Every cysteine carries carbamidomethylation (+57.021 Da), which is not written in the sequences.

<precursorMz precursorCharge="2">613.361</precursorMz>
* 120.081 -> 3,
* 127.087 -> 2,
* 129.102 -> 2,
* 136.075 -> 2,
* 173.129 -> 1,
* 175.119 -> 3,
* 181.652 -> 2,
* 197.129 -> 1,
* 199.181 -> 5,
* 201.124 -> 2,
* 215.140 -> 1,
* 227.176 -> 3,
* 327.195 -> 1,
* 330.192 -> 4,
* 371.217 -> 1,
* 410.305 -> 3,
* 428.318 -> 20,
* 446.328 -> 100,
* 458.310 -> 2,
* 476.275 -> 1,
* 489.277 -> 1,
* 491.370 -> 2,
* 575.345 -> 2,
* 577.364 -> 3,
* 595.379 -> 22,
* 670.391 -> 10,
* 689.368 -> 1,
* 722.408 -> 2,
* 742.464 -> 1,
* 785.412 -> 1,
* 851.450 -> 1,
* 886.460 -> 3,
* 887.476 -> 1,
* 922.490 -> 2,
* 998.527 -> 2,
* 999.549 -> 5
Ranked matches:
* ILLTDPDVLAR (fairly high)
Modifications: none
Chemical formula: C55H96N14O17
Calculated monoisotopic mass: 1224.7078 Da
Explained intensity: 15%
Cleavages seen: 6 of 10
Protein match: NADPH-ferredoxin reductase FprA (fprA, P9WIQ3)
Protein's organism: Mycobacterium tuberculosis
Observed mass: 1224.707 Da
Order not shown by the fragments: P6-D7, V8-A10
Fragment annotation:
* 120.081 -> 3 "?",
* 127.087 -> 2 "?",
* 129.102 -> 2 "?",
* 136.075 -> 2 "?",
* 173.129 -> 1 "?",
* 175.119 -> 3 "y1",
* 181.652 -> 2 "?",
* 197.129 -> 1 "?",
* 199.181 -> 5 "a2",
* 201.124 -> 2 "?",
* 215.140 -> 1 "?",
* 227.176 -> 3 "b2",
* 327.195 -> 1 "?",
* 330.192 -> 4 "?",
* 371.217 -> 1 "?",
* 410.305 -> 3 "?",
* 428.318 -> 20 "?",
* 446.328 -> 100 "?",
* 458.310 -> 2 "y4",
* 476.275 -> 1 "?",
* 489.277 -> 1 "?",
* 491.370 -> 2 "?",
* 575.345 -> 2 "?",
* 577.364 -> 3 "?",
* 595.379 -> 22 "?",
* 670.391 -> 10 "y6",
* 689.368 -> 1 "?",
* 722.408 -> 2 "?",
* 742.464 -> 1 "?",
* 785.412 -> 1 "y7",
* 851.450 -> 1 "?",
* 886.460 -> 3 "y8",
* 887.476 -> 1 "?",
* 922.490 -> 2 "?",
* 998.527 -> 2 "?",
* 999.549 -> 5 "y9"

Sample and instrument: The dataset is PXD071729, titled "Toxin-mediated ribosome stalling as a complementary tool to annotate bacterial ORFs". The sample is from Mycobacterium tuberculosis H37Rv. The digesting enzyme was trypsin. Acquired on Orbitrap Eclipse.